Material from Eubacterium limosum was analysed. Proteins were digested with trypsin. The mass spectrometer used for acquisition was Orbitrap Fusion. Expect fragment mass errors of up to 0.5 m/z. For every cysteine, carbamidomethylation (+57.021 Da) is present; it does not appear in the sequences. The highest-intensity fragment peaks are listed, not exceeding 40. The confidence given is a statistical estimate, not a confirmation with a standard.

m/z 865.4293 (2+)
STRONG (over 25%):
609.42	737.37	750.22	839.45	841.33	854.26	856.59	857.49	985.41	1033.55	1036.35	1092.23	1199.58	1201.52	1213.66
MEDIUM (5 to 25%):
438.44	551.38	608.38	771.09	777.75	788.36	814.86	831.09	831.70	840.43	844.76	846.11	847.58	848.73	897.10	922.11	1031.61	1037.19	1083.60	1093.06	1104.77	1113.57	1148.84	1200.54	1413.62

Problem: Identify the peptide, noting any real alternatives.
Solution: QGMTLYDALEGLYQK
Conf.: 99%
Not ruled out: n/a

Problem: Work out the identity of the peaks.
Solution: {"y4": 551.38, "y5": 608.38, "y6": 737.37, "parent-H2O(2+)": 856.59, "y10": 1199.58, "y10 13C": 1200.54, "y12": 1413.62}

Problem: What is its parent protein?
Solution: Phosphoglucomutase (B2M23_05965, A0AAC9W2L6), residues 429 to 443; the same sequence is also encoded elsewhere (other genes: 1).

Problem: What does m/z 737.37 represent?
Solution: The ion y6 accounts for m/z 737.37: the last 6 residues (EGLYQK), charge 1+.

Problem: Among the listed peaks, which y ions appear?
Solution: y4, y5, y6, y10 and y12.